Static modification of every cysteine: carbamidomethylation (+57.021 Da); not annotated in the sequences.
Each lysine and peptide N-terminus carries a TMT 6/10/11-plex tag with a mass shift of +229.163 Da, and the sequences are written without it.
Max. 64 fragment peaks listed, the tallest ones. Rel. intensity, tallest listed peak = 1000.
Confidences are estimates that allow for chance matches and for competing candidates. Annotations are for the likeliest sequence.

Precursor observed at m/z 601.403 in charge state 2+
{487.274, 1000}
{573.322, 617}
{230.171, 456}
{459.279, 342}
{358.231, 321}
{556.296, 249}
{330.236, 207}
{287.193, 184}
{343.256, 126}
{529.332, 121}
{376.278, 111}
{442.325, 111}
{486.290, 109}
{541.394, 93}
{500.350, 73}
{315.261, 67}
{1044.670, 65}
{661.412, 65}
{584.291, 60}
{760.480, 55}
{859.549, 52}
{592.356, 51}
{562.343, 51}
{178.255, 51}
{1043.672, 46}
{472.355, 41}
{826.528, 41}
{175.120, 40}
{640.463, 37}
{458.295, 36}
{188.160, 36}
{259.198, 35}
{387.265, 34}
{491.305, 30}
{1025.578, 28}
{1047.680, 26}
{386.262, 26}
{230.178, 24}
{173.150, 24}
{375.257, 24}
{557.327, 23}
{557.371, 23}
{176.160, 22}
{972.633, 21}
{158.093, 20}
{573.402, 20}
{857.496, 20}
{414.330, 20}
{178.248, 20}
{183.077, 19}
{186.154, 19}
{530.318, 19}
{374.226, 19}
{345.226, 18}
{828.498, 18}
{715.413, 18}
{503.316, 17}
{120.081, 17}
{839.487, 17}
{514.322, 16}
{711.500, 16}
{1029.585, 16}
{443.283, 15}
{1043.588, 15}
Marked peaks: {"y1": 376.278, "y2": 491.305, "y3": 562.343, "y4": 661.412, "y5": 760.480, "y6": 859.549, "b1": 343.256, "b2": 442.325, "b3": 541.394, "b4": 640.463, "b5": 711.500, "b6": 826.528, "a1": 315.261, "a2": 414.330, "whole tag": 230.171}
Ranked matches:
1) LVVVADK: 99%
Matched intensity: 24%
Bond coverage: 6 of 6
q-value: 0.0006
From protein: Transposase IS4 family protein (Dhaf_0236, B8G0N5)
Organism: Desulfitobacterium hafniense

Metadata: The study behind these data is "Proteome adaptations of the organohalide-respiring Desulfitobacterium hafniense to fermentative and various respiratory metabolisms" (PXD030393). This sample is of Desulfitobacterium hafniense DCB-2 origin. Experimental condition: strain: DCB-2; material: cells; extract: OFF-Gel peptide fraction; fraction: 06. The proteins underwent trypsin digestion. MS2 spectra: HCD, acquired on Orbitrap Fusion Lumos.